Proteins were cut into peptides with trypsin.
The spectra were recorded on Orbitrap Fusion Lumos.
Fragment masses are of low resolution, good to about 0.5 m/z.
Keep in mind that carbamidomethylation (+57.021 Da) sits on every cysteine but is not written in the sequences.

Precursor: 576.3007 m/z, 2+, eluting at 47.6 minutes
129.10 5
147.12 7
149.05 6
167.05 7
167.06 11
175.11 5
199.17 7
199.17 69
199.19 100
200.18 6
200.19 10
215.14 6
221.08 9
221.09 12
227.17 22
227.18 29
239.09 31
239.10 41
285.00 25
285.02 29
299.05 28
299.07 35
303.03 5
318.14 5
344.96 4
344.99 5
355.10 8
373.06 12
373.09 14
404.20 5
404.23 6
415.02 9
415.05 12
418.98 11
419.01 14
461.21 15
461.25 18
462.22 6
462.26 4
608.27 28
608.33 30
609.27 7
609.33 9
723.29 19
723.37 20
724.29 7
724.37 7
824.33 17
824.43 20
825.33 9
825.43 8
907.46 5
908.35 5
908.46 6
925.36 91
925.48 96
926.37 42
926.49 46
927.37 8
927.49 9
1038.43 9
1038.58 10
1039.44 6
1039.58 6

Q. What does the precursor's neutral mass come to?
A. 1150.587 Da, which is the difference m/z − 1.00728 multiplied by 2.

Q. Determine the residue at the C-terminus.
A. K (lysine).

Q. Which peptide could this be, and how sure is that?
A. IITTDFGQEK
Posterior probability: 0.99

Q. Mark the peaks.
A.
* 147.12 = y1
* 404.23 = y3
* 461.25 = y4
* 608.33 = y5
* 723.37 = y6
* 824.43 = y7
* 925.48 = y8
* 1038.58 = y9
* 227.18 = b2
* 129.10 = y1-H2O
* 907.46 = y8-H2O
* 908.46 = y8-NH3
* 199.19 = a2
* 462.22 = y4 M+1
* 609.27 = y5 M+1
* 724.29 = y6 M+1
* 825.33 = y7 M+1
* 926.37 = y8 M+1
* 1039.44 = y9 M+1